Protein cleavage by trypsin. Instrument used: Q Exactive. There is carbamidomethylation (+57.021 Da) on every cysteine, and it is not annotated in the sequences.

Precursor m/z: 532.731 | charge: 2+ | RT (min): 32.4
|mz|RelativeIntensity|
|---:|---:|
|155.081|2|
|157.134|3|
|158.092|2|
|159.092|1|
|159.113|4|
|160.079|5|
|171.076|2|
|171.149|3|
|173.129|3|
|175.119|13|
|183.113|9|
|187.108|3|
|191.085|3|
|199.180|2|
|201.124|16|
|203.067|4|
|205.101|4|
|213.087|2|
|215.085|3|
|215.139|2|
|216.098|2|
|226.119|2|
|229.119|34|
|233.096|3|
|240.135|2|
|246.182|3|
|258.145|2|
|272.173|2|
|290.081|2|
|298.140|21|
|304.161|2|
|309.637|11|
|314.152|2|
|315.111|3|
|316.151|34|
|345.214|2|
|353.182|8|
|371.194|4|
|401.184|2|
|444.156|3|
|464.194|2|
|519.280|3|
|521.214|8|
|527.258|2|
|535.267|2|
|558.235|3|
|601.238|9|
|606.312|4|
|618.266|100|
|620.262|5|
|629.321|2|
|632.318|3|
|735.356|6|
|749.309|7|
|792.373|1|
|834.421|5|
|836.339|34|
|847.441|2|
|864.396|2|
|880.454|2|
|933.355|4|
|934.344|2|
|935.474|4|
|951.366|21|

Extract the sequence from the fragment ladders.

A precursor at m/z 532.731 with charge 2+ means a neutral mass of 1063.447 Da.

y ions read from the C-terminal end; the starting point is water plus a proton (19.018):
y1 175.119: +156.101 = R
y2 304.161: +129.042 = E
y3 464.194: +160.033 = C(+57.02)
y4 521.214: +57.020 = G
y5 618.266: +97.052 = P
y6 749.309: +131.043 = M
y7 836.339: +87.030 = S
y8 951.366: +115.027 = D
Gap between the last y ion and the whole peptide (MH+): 113.09 = L/I

Start at 1.007 (a proton) and follow the b series from the N-terminus:
b2 229.119: +228.112 = a mass that would fit D + L/I, or E + V, or M + P
b3 316.151: +87.032 = S

The matching sequence is IDSMPGCER, which has a calculated mass of 1063.443 Da. The masses do not tell L from I, so that choice is not read from the ladders.

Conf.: confident, 99%
Marked peaks: [(618.266, "y5"), (836.339, "y7"), (229.119, "b2"), (316.151, "b3"), (951.366, "y8"), (298.140, "b3-H2O"), (201.124, "a2"), (175.119, "y1"), (309.637, "y5++"), (601.238, "y5-NH3"), (521.214, "y4"), (749.309, "y6"), (203.067, "DS internal"), (933.355, "y8-H2O"), (444.156, "PGCE internal"), (315.111, "PGC internal"), (464.194, "y3"), (158.092, "y1-NH3"), (934.344, "y8-NH3"), (155.081, "PG internal"), (304.161, "y2"), (290.081, "CE internal")]